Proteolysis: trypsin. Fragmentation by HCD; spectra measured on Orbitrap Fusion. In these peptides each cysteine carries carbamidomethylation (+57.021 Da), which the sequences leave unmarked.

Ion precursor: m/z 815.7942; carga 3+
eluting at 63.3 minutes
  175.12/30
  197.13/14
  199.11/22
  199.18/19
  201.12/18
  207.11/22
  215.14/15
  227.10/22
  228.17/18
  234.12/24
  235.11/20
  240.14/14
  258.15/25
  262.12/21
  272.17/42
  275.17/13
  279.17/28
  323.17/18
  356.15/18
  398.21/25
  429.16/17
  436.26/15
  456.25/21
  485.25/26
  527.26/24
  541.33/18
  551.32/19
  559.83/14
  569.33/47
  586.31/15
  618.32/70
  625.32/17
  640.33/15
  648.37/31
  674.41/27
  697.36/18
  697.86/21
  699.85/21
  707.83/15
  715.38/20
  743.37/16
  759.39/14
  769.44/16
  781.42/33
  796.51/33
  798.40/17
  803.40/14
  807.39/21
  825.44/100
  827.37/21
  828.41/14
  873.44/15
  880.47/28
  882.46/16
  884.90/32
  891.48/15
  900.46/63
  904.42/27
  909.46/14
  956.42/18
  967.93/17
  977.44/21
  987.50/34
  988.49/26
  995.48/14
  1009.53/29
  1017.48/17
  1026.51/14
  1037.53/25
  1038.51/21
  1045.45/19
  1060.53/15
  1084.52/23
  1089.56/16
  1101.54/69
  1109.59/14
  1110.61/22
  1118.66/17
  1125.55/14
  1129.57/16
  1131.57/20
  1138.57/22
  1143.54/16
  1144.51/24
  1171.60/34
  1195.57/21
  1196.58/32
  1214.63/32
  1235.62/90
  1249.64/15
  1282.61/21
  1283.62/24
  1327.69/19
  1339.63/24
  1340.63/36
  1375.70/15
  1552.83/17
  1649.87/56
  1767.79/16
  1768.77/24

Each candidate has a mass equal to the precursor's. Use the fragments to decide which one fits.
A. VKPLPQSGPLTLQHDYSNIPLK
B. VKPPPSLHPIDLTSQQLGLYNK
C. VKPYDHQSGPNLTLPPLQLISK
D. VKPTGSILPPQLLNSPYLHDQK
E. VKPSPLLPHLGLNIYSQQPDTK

It is D, VKPTGSILPPQLLNSPYLHDQK.

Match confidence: firm, 99%
Marked peaks:
- b2, 228.17
- y2-NH3, 258.15
- y2, 275.17
- int(PPQ), 323.17
- int(LPPQ), 436.26
- int(PTGSI), 456.25
- y8-H2O²⁺, 485.25
- y4, 527.26
- b11-NH3²⁺, 551.32
- b11²⁺, 559.83
- int(PTGSIL), 569.33
- y5, 640.33
- b8, 796.51
- y6, 803.40
- y14²⁺, 825.44
- y7-H2O, 882.46
- y7, 900.46
- y8, 987.50
- y9-NH3, 1084.52
- y9, 1101.54
- y20²⁺, 1109.59
- b11, 1118.66
- y10, 1214.63
- y11, 1327.69
- y13, 1552.83
- y14, 1649.87